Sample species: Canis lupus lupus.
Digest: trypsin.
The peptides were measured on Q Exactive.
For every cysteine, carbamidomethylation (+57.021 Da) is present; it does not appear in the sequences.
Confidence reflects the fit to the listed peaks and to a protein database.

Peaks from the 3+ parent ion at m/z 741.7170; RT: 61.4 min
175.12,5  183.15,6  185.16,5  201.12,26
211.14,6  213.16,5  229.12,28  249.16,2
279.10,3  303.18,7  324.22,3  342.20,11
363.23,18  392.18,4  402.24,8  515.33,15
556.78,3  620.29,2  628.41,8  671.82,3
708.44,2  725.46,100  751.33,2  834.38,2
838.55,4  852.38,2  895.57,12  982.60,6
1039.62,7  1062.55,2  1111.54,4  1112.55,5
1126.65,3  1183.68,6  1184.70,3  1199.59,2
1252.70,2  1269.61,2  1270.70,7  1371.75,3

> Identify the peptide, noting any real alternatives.
1. DLIYDMTTSGSGSGLPLLVQR (0.99)

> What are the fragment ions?
y6 (725.46), b2 (229.12), a2 (201.12), y6++ (363.23), y4 (515.33), y8 (895.57), b3 (342.20), y3 (402.24), y5 (628.41), y13 (1270.70), y10 (1039.62), y2 (303.18), internal LP-CO (183.15), y12 (1183.68), internal LP (211.14), y9 (982.60), internal LV (213.16), y1 (175.12), internal LV-CO (185.16), y7 (838.55), internal IYD (392.18), y14 (1371.75), y11 (1126.65), internal LPL (324.22), internal YD (279.10), b6 (751.33), b5 (620.29), b7 (852.38), y13-H2O (1252.70), y6-NH3 (708.44)

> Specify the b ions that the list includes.
b2, b3, b5, b6 and b7.